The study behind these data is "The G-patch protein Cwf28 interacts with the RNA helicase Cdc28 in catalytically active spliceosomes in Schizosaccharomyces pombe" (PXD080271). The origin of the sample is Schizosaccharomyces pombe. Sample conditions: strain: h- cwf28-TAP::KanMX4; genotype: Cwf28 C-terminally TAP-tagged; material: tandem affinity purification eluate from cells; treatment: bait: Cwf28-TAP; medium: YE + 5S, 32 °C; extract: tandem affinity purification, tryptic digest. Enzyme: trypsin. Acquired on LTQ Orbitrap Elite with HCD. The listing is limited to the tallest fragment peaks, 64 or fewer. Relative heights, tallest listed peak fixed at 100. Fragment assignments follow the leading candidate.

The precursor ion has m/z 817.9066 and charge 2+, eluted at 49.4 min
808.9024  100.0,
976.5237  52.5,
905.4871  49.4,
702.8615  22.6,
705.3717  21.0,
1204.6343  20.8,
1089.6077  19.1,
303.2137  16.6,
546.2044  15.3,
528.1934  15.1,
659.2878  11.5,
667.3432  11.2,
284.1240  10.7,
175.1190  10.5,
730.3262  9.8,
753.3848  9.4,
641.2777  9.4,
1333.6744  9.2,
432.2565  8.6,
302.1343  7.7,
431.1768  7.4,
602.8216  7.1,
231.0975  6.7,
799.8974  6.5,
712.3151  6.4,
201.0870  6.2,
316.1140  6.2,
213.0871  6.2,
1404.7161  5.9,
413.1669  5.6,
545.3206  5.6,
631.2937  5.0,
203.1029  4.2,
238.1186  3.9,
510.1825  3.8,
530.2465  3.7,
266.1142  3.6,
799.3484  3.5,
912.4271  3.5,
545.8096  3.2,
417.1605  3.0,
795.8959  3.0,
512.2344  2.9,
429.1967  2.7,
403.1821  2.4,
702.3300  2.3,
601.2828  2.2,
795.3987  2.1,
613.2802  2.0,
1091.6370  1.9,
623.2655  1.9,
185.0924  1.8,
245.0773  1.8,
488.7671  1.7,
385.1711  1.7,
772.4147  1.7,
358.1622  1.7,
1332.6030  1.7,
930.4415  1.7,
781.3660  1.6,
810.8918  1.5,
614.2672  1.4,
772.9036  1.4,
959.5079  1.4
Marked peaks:
175.1190 y1 +R
303.2137 y2 +K
432.2565 y3 +E
705.3717 y5 +C(cam)I
905.4871 y7 +SL
976.5237 y8 +A
488.7671 y8²⁺
1089.6077 y9 +L
1204.6343 y10 +D
602.8216 y10²⁺
1333.6744 y11 +E
667.3432 y11²⁺
1404.7161 y12 +A
702.8615 y12²⁺
753.3848 y13²⁺ +T
231.0975 b2 +ET
302.1343 b3 +A
431.1768 b4 +E
546.2044 b5 +D
659.2878 b6 +L
730.3262 b7 +A
930.4415 b9 +SL
1332.6030 b12 +C(cam)IE
213.0871 b2-H2O
284.1240 b3-H2O
413.1669 b4-H2O
528.1934 b5-H2O
641.2777 b6-H2O
712.3151 b7-H2O
799.3484 b8-H2O
912.4271 b9-H2O
203.1029 a2
403.1821 a4
631.2937 a6
702.3300 a7
808.9024 p-H2O²⁺
201.0870 int AE
245.0773 int ED
316.1140 int AED
358.1622 int EDL
417.1605 int TAED
429.1967 int AEDL
Peptide call: ETAEDLASLC(cam)IEKR
Certainty: 99%
PTMs: carbamidomethylation on C10
Monoisotopic mass: 1633.7981 Da
Error: +0.3 ppm
Explained intensity: 90%
Backbone bonds with an ion: 11 of 13
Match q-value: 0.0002
From protein: Elongator complex protein 1 (elp1, O59704)
Residues: 991-1004